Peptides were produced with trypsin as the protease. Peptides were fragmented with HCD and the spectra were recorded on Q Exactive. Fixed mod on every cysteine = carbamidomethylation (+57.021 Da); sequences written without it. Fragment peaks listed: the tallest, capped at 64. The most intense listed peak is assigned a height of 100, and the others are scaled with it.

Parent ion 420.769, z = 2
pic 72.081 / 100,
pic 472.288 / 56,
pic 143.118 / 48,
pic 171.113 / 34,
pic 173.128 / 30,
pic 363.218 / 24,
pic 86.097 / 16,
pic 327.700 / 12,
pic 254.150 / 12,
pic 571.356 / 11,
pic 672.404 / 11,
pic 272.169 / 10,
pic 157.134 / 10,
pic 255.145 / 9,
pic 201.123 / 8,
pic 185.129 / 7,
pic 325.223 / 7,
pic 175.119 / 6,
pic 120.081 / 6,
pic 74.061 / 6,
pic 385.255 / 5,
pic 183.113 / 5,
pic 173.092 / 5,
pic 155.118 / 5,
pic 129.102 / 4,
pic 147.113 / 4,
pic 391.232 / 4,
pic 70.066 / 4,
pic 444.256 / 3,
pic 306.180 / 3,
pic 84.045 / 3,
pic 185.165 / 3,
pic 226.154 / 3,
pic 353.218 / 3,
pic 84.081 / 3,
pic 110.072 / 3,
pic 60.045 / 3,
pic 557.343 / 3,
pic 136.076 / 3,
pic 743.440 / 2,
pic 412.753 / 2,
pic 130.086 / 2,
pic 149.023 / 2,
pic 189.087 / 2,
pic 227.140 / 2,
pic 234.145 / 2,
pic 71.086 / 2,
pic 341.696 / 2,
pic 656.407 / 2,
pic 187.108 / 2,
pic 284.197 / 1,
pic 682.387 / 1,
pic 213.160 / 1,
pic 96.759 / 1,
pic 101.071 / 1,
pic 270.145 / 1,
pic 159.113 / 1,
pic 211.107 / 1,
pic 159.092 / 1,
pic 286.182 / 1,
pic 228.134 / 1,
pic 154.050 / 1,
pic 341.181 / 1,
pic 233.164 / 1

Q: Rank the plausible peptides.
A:
* AIVIAPTR, strong, 90%

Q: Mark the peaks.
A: {"72.081": "immonium V", "86.097": "immonium L/I", "157.134": "a2", "185.129": "b2", "175.119": "y1", "74.061": "immonium T", "385.255": "y7++", "70.066": "immonium P", "444.256": "y4", "557.343": "y5", "656.407": "y6", "284.197": "b3", "270.145": "internal-APT"}
Likely co-fragmented peptide: VATVSLPR/2 at m/z 421.76, with b2 171.113, y4 472.288, y5 571.356, y6 672.404, y7 743.440